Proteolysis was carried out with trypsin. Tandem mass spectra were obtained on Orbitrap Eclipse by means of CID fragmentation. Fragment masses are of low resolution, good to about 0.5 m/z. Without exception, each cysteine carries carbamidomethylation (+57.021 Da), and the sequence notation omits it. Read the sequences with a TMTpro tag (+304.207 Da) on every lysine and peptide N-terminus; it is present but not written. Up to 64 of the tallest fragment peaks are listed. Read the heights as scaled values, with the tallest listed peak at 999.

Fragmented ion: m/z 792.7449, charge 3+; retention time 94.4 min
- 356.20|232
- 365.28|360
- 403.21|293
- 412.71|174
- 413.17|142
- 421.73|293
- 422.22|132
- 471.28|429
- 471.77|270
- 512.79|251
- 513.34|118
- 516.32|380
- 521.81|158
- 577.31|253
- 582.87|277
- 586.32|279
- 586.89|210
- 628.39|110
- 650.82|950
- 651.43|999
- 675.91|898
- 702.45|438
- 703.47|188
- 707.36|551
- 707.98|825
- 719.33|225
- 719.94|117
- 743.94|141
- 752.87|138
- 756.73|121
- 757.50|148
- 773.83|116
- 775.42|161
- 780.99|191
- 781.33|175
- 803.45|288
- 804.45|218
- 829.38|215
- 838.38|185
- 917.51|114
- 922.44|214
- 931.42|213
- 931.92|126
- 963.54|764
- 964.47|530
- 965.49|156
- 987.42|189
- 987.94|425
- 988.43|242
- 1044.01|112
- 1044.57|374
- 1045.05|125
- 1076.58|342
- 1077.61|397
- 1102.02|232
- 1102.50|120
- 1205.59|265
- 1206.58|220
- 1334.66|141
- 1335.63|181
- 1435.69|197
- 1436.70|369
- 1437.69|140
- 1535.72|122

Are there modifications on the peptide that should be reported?
No modifications to list.

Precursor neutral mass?
2375.213 Da, which is the difference m/z − 1.00728 multiplied by 3.

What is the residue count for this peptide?
Peptide length = 17 residues.

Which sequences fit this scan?
EGHTLVTEELCTWILDR
P(correct): 0.99

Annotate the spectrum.
mz,ion
365.28,b4 2+
403.21,y3
421.73,b5 2+
471.28,b6 2+
516.32,y4
521.81,b7 2+
577.31,b8-H2O 2+
586.32,b8 2+
628.39,b3
650.82,b9 2+
702.45,y5
703.47,y5 13C
707.36,b10 2+
803.45,y6
838.38,b12 2+
931.42,b13 2+
963.54,y7
964.47,y7 13C
987.94,b14 2+
1044.01,b15 2+
1076.58,y8
1102.02,b16 2+
1205.59,y9
1206.58,y9 13C
1334.66,y10
1435.69,y11

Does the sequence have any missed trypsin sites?
No.

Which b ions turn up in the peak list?
b3, b4, b5, b6, b7, b8, b9, b10, b12, b13, b14, b15 and b16.

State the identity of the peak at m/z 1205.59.
The annotation at m/z 1205.59 is y9, which stands for the last 9 residues (ELCTWILDR), charge 1+.